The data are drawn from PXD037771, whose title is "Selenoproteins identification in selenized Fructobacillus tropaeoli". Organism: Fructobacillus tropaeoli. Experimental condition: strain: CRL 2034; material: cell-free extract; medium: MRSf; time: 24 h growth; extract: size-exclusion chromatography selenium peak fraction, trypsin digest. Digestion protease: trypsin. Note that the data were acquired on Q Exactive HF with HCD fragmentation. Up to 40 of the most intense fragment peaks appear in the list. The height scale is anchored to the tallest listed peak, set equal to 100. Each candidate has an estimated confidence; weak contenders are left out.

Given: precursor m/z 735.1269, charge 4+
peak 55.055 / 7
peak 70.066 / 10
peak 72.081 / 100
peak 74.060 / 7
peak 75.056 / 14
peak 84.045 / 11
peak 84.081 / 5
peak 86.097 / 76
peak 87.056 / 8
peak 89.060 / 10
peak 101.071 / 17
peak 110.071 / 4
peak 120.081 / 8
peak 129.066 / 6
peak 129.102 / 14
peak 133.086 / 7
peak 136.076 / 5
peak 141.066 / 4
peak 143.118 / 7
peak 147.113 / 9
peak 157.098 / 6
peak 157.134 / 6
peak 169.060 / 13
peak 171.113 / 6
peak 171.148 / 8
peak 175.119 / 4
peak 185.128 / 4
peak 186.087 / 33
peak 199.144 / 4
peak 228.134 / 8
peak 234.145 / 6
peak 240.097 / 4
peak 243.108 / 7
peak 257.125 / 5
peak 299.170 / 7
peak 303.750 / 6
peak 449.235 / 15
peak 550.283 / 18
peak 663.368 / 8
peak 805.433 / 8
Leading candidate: GQLNSDHVAGVALDQQQSNAVAALTSQSK (fairly confident)
Modifications: none; Chemical formula: C121H201N39O46; Theoretical neutral mass: 2936.4588 Da; Precursor error: +6.7 ppm; Explained intensity: 80%; Neutral mass: 2936.478 Da; Residues the ladder does not order: G1-Q2, N4-V21, S26-Q27
Ion assignments: 72.081 immonium V | 86.097 immonium L/I | 186.087 b2 | 550.283 y5 | 101.071 immonium Q | 449.235 y4 | 129.102 y1-H2O | 169.060 b2-NH3 | 84.045 immonium Q-NH3 | 147.113 y1 | 87.056 immonium N | 805.433 y8 | 663.368 y6 | 228.134 int. LN | 74.060 y1^2+ | 143.118 int. VA-CO | 299.170 b3 | 171.113 int. VA | 129.066 int. AG | 157.134 int. AL-CO | 157.098 int. GV | 234.145 y2 | 257.125 int. QQ | 84.081 immonium K-NH3 | 185.128 int. AL | 110.071 immonium H